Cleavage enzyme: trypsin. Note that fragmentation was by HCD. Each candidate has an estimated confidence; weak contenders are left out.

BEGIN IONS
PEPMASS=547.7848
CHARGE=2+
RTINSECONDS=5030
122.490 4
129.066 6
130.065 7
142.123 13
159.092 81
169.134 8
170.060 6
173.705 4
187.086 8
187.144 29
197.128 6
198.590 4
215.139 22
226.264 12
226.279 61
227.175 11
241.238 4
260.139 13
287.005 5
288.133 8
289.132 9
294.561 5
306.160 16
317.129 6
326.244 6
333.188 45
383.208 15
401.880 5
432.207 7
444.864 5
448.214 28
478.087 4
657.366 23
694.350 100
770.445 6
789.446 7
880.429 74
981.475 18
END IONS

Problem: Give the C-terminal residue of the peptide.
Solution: R (arginine).

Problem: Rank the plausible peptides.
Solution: LTWFVDTGR (0.99)

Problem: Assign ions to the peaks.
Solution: 159.092 is imm. W | 187.144 is a2 | 197.128 is b2-H2O | 215.139 is b2 | 260.139 is internal TW-CO | 288.133 is internal TW | 333.188 is y3 | 383.208 is b3-H2O | 432.207 is y7-NH3^2 | 448.214 is y4 | 694.350 is y6 | 880.429 is y7 | 981.475 is y8

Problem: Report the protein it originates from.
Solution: glutamate--tRNA ligase (CHLRE_11g467547v5, A8JF35, Chlamydomonas reinhardtii), residues 480 to 488.

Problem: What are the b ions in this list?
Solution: b2.